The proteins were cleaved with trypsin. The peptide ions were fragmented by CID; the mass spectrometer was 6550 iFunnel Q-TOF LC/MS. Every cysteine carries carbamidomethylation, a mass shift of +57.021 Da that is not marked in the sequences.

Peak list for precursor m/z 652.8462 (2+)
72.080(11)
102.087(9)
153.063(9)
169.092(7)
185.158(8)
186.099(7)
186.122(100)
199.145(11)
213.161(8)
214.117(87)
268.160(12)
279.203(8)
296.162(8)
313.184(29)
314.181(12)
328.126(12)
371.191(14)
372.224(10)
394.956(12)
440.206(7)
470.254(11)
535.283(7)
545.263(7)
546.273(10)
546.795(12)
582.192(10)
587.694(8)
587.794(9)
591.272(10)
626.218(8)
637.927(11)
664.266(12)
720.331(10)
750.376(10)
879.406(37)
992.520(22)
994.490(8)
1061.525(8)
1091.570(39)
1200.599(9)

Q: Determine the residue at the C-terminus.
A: Lysine, K.

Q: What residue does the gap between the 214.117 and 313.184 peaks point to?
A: The gap comes to 99.067. The residue that fits is valine (V), residue mass 99.068.

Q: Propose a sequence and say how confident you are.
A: NVVIEQSYGAPK [very strong]

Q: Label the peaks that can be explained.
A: 186.122: a2, 214.117: b2, 1091.570: y10, 879.406: y8, 313.184: b3, 992.520: y9, 371.191: int IEQ, 72.080: V immonium, 199.145: int VV, 750.376: y7, 372.224: y4, 1061.525: b10, 296.162: b3-NH3, 440.206: y8(2+), 535.283: y5

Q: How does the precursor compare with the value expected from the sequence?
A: The calculated m/z is 652.8459, so the error is +0.5 ppm.

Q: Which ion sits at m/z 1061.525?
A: The signal at m/z 1061.525 corresponds to b10, namely the first 10 residues (NVVIEQSYGA), charge 1+.

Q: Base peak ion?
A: That peak, m/z 186.122, is a2: the first 2 residues (NV), charge 1+, minus CO.